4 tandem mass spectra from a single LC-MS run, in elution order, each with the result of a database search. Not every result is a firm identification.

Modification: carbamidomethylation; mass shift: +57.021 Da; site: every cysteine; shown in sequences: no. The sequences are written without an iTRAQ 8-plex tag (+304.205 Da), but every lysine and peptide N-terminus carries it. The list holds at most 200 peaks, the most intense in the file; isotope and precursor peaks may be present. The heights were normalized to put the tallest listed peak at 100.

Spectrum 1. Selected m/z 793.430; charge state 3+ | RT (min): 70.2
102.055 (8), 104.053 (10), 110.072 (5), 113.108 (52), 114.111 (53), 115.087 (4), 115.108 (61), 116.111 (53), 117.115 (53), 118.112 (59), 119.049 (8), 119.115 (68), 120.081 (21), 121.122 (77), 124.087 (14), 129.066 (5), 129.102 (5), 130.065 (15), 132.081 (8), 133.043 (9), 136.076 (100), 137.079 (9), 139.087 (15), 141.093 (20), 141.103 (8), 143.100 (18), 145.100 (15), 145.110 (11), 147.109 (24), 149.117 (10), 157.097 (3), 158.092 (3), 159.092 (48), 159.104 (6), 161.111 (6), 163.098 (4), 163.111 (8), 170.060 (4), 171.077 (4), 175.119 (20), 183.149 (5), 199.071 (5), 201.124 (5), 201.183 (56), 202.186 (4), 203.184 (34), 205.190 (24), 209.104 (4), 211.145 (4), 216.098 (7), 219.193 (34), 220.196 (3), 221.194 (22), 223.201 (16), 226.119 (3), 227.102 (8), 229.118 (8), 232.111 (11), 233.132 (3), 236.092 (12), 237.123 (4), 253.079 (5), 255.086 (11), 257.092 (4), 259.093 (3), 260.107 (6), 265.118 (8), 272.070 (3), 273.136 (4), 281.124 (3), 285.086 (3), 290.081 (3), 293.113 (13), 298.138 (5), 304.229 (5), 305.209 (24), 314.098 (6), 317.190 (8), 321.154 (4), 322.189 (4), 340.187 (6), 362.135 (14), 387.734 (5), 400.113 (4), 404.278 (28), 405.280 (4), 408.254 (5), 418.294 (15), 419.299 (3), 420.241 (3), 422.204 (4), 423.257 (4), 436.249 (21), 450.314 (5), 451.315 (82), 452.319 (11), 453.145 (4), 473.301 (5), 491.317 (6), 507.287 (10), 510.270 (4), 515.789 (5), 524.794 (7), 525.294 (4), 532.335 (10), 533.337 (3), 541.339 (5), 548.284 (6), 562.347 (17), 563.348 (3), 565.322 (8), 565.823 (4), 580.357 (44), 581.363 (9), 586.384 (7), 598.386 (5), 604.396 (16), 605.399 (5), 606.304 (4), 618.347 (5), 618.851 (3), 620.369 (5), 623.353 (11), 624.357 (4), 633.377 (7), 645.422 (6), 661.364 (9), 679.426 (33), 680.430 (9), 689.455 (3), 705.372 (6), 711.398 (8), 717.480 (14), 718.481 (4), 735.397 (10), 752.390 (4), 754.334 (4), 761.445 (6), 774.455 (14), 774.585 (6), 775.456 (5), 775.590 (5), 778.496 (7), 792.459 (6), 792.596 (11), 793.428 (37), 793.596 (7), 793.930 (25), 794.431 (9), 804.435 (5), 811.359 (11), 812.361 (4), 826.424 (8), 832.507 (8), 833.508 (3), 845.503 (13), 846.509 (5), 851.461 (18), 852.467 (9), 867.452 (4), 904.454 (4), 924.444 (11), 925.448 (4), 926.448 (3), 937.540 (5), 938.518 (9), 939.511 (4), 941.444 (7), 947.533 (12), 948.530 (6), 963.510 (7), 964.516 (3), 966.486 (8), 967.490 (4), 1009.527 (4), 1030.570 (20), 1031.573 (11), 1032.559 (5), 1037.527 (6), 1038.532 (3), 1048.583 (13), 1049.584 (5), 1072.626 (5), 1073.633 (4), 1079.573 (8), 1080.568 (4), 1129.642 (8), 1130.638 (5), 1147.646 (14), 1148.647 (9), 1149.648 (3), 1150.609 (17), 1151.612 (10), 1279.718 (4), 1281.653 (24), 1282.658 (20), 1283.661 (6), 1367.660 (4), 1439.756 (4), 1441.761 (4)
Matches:
  VSLLDDTVYECVVEK at M+1 (confidence 99%)
Theoretical neutral mass: 2376.2708 Da
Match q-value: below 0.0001
Neutral mass: 2377.268 Da (M+1 peak)
Order not fixed by the main ion series: Y9-E10
Annotated peaks: 451.315 (y1), 580.357 (y2), 679.426 (y3), 778.496 (y4), 938.518 (y5), 404.278 (b1), 491.317 (b2), 604.396 (b3), 717.480 (b4), 832.507 (b5), 947.533 (b6), 1048.583 (b7), 1147.646 (b8), 1439.756 (b10), 562.347 (y2-H2O), 473.301 (b2-H2O), 586.384 (b3-H2O), 1030.570 (b7-H2O), 1129.642 (b8-H2O), 453.145 (internal YEC), 102.055 (Imm-E), 133.043 (Imm-C(cam)), 136.076 (Imm-Y), 113.108 (tag reporter), 114.111 (tag reporter), 115.108 (tag reporter), 116.111 (tag reporter), 117.115 (tag reporter), 118.112 (tag reporter), 119.115 (tag reporter), 121.122 (tag reporter), 137.079 (Imm-Y iso1), 405.280 (b1 iso1), 452.319 (y1 iso1), 563.348 (y2-H2O iso1), 581.363 (y2 iso1), 605.399 (b3 iso1), 680.430 (y3 iso1), 718.481 (b4 iso1), 833.508 (b5 iso1), 948.530 (b6 iso1), 1031.573 (b7-H2O iso1), 1049.584 (b7 iso1), 1130.638 (b8-H2O iso1), 1148.647 (b8 iso1), 1149.648 (b8 iso2)

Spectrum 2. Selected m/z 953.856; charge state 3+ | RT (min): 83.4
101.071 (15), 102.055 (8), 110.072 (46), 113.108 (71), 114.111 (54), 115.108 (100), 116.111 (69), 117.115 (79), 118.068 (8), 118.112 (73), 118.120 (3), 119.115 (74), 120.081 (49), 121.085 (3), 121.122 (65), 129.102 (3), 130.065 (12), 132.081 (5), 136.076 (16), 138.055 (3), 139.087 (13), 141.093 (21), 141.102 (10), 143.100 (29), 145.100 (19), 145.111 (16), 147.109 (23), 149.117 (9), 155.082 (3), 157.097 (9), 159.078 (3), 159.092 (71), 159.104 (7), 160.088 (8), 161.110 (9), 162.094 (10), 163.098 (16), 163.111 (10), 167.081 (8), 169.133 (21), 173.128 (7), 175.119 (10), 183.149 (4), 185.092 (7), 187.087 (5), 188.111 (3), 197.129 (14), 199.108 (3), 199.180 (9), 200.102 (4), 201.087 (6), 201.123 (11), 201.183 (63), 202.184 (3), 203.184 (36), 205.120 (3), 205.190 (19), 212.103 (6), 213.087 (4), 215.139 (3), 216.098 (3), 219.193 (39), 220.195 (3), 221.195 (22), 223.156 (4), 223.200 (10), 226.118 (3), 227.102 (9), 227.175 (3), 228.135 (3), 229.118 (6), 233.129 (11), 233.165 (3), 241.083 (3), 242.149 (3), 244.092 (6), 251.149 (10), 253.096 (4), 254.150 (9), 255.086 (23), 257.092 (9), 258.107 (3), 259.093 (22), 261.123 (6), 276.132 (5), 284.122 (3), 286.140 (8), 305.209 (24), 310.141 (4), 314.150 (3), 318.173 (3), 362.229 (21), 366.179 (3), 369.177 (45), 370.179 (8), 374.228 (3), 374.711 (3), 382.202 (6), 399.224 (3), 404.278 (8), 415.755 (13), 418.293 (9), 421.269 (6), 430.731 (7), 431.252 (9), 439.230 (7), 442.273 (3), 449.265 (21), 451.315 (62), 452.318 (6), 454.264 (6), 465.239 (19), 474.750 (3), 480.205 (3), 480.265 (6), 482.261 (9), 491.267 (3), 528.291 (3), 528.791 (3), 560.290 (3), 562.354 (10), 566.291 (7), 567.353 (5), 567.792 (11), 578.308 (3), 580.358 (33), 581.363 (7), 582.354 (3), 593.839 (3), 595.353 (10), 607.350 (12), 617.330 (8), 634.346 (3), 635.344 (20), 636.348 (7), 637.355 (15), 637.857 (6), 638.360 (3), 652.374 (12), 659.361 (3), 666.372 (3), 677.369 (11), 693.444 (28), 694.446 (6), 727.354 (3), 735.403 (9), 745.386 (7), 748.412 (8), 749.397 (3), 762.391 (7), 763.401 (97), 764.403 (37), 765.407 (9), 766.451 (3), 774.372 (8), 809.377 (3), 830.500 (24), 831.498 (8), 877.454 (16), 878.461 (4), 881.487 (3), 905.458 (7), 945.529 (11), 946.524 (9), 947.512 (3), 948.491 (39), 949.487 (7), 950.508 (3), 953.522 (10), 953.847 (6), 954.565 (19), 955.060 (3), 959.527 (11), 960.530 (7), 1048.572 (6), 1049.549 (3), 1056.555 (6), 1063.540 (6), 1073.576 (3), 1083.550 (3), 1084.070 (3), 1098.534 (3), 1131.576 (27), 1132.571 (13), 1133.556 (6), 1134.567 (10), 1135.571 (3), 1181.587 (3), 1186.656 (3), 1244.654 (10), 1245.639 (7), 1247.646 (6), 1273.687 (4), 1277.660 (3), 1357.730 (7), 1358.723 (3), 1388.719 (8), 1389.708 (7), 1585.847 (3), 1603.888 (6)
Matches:
  GSWQPVGDLLIDSLQDHLEK at M+1 (confidence 99%)
Theoretical neutral mass: 2857.5435 Da
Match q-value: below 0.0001
Neutral mass: 2858.546 Da (M+1 peak)
Order not fixed by the main ion series: P5-V6, G7-D8, L14-Q15
Annotated peaks: 451.315 (y1), 580.358 (y2), 693.444 (y3), 830.500 (y4), 415.755 (y4²⁺), 945.529 (y5), 593.839 (y7²⁺), 637.355 (y8²⁺), 1388.719 (y9), 1048.572 (y16²⁺), 362.229 (b1), 449.265 (b2), 635.344 (b3), 763.401 (b4), 959.527 (b6), 1131.576 (b8), 1244.654 (b9), 1357.730 (b10), 1585.847 (b12), 1083.550 (b17²⁺), 562.354 (y2-H2O), 1056.555 (y6-NH3), 528.291 (y6-H2O²⁺), 431.252 (b2-H2O), 617.330 (b3-H2O), 745.386 (b4-H2O), 421.269 (a2), 607.350 (a3), 735.403 (a4), 947.512 (parent-H2O³⁺), 953.522 (parent³⁺), 254.150 (internal PVG), 286.140 (internal GDL), 366.179 (internal DHL), 369.177 (internal PVGD), 399.224 (internal GDLL), 482.261 (internal PVGDL), 101.071 (Imm-Q), 102.055 (Imm-E), 110.072 (Imm-H), 159.092 (Imm-W), 305.209 (intact tag), 113.108 (tag reporter), 114.111 (tag reporter), 115.108 (tag reporter), 116.111 (tag reporter), 117.115 (tag reporter), 118.112 (tag reporter), 118.120 (tag reporter), 119.115 (tag reporter), 121.122 (tag reporter), 370.179 (internal PVGD iso1), 452.318 (y1 iso1), 528.791 (y6-H2O²⁺ iso1), 581.363 (y2 iso1), 636.348 (b3 iso1), 637.857 (y8²⁺ iso1), 638.360 (y8²⁺ iso2), 694.446 (y3 iso1), 764.403 (b4 iso1), 765.407 (b4 iso2), 831.498 (y4 iso1), 946.524 (y5 iso1), 960.530 (b6 iso1), 1132.571 (b8 iso1), 1358.723 (b10 iso1)

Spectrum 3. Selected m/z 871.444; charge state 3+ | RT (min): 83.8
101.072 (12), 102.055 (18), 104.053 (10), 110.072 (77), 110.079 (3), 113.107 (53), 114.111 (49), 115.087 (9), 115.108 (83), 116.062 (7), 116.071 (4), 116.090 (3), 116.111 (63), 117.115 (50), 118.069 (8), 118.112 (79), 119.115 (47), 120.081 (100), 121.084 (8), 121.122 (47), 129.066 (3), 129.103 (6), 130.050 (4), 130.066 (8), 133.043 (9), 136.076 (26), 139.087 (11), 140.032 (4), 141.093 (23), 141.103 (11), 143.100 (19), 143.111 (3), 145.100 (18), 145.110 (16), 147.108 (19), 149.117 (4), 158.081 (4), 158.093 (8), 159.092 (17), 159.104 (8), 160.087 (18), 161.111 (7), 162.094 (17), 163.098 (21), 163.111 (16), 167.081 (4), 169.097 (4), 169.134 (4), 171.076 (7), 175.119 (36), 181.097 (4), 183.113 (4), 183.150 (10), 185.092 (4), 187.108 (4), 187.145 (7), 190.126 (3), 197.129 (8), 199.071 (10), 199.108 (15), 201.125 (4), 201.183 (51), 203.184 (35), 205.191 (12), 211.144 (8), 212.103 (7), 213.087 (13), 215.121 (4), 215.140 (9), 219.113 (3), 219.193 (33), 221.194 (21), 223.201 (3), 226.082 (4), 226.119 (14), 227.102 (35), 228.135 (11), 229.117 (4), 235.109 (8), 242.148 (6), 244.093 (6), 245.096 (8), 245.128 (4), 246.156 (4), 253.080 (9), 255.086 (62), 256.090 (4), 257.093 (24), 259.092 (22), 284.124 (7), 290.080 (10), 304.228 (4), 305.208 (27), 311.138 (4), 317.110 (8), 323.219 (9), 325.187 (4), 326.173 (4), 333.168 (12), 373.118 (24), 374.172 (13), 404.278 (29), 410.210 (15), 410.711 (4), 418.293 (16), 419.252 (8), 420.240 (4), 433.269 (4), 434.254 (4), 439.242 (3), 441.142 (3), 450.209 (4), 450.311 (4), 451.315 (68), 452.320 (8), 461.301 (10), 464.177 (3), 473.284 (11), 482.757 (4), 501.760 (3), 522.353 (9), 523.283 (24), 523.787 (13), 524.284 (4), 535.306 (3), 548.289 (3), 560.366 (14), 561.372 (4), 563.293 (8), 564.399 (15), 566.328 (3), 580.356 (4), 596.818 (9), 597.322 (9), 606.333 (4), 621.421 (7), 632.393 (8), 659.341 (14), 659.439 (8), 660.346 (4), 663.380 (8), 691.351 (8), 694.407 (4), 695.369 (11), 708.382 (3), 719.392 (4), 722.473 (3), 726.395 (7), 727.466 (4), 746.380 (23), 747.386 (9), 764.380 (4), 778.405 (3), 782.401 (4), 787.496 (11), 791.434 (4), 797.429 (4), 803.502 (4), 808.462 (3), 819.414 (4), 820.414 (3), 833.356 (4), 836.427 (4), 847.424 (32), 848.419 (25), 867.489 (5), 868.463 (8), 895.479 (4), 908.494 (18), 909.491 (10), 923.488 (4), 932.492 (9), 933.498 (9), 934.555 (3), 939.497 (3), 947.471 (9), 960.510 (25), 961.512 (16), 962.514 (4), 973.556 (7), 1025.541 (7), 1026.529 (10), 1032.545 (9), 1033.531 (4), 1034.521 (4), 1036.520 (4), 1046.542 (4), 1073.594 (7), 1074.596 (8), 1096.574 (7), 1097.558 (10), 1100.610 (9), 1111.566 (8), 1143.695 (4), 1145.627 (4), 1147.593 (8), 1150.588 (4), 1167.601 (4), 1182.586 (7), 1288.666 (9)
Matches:
  NFESLSEAFSVASAAAVLSHN(deam)R (confidence 50%)
Neutral mass: 2611.310 Da
Annotated peaks: 175.119 (y1), 726.395 (y6), 797.429 (y7), 868.463 (y8), 939.497 (y9), 1026.529 (y10), 1097.558 (y11), 419.252 (b1), 566.328 (b2), 695.369 (b3), 782.401 (b4), 895.479 (b5), 1111.566 (b7), 1182.586 (b8), 158.093 (y1-NH3), 708.382 (y6-H2O), 764.380 (b4-H2O), 867.489 (a5), 102.055 (Imm-E), 110.072 (Imm-H), 113.107 (tag reporter), 114.111 (tag reporter), 115.108 (tag reporter), 116.111 (tag reporter), 117.115 (tag reporter), 118.112 (tag reporter), 119.115 (tag reporter), 121.122 (tag reporter)

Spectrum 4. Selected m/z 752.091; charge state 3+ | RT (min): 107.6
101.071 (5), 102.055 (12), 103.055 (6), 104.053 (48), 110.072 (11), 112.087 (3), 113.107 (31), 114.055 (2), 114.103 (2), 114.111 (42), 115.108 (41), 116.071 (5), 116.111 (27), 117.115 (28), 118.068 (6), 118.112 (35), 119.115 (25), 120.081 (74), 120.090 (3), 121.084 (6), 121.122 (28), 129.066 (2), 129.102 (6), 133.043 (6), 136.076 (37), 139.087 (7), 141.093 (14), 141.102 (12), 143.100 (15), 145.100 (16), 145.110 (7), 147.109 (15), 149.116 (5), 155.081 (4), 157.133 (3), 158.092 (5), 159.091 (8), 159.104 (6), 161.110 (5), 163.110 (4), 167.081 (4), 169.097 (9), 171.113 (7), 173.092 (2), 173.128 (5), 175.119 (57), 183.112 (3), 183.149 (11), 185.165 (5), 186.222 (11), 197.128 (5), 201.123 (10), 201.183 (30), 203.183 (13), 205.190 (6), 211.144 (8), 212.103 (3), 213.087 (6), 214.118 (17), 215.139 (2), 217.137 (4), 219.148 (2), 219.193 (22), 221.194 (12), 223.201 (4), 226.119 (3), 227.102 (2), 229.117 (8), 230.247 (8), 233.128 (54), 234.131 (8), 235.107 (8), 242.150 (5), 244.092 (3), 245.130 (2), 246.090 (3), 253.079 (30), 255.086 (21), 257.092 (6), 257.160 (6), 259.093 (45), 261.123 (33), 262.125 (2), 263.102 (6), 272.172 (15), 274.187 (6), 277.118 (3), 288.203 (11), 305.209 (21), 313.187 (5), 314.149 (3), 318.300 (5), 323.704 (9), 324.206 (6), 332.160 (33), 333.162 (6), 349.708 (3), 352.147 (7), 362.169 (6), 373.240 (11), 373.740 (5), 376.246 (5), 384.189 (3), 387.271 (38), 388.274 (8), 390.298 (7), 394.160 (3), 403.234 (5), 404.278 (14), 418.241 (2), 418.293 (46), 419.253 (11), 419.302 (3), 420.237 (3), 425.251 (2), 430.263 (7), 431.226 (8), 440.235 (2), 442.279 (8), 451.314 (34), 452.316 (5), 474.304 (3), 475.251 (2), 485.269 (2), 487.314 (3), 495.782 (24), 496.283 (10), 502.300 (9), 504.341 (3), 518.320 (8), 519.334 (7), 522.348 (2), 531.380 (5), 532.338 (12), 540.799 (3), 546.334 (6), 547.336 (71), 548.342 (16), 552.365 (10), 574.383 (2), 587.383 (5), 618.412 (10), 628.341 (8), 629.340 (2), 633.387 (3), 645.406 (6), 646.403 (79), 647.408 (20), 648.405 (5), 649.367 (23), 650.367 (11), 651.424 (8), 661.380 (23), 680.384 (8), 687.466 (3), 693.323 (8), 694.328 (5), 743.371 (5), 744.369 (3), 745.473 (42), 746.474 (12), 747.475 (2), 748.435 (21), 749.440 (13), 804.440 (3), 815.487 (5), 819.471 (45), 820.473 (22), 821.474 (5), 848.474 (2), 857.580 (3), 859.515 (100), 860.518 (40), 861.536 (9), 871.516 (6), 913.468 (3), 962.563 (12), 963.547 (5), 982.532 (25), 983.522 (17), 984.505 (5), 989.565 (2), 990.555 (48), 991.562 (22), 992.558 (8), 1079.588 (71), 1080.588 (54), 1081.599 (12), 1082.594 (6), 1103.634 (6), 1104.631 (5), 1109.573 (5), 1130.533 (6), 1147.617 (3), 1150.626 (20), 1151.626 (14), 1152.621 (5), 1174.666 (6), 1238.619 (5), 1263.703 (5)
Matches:
  IEVVNMLAPYAVFDIVR at M+1 (confidence 99%)
Theoretical neutral mass: 2252.2546 Da
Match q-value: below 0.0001
Neutral mass: 2253.251 Da (M+1 peak)
Order not fixed by the main ion series: none
Annotated peaks: 175.119 (y1), 274.187 (y2), 387.271 (y3), 502.300 (y4), 649.367 (y5), 748.435 (y6), 819.471 (y7), 982.532 (y8), 1079.588 (y9), 1150.626 (y10), 1263.703 (y11), 804.440 (y14²⁺), 418.293 (b1), 547.336 (b2), 646.403 (b3), 745.473 (b4), 859.515 (b5), 990.555 (b6), 1103.634 (b7), 1174.666 (b8), 158.092 (y1-NH3), 257.160 (y2-NH3), 485.269 (y4-NH3), 390.298 (a1), 519.334 (a2), 618.412 (a3), 962.563 (a6), 141.102 (internal AP-CO), 169.097 (internal AP), 171.113 (internal AV), 201.123 (internal EV-CO), 214.118 (internal VN), 217.137 (internal ML-CO), 229.117 (internal EV), 233.128 (internal PY-CO), 235.107 (internal YA), 245.130 (internal ML), 246.090 (internal NM), 261.123 (internal PY), 263.102 (internal FD), 313.187 (internal VVN), 332.160 (internal APY), 362.169 (internal VFD), 431.226 (internal PYAV), 475.251 (internal VFDI), 693.323 (internal PYAVFD), 102.055 (Imm-E), 104.053 (Imm-M), 112.087 (Imm-R-NH3), 136.076 (Imm-Y), 113.107 (tag reporter), 114.103 (tag reporter), 114.111 (tag reporter), 115.108 (tag reporter), 116.111 (tag reporter), 117.115 (tag reporter), 118.112 (tag reporter), 119.115 (tag reporter), 121.122 (tag reporter), 234.131 (internal PY-CO iso1), 262.125 (internal PY iso1), 333.162 (internal APY iso1), 388.274 (y3 iso1), 548.342 (b2 iso1), 647.408 (b3 iso1), 650.367 (y5 iso1), 694.328 (internal PYAVFD iso1), 746.474 (b4 iso1), 747.475 (b4 iso2), 749.440 (y6 iso1), 820.473 (y7 iso1), 821.474 (y7 iso2), 860.518 (b5 iso1), 991.562 (b6 iso1), 992.558 (b6 iso2), 1080.588 (y9 iso1), 1081.599 (y9 iso2), 1082.594 (y9 iso3), 1104.631 (b7 iso1), 1151.626 (y10 iso1), 1152.621 (y10 iso2)

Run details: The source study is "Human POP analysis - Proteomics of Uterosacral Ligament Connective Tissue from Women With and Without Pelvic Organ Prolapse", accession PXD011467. Sample from Homo sapiens. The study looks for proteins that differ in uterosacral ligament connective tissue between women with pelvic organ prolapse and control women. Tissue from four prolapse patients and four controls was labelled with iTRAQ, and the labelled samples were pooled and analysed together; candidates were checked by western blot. Protease: trypsin. Source instrument: Q Exactive.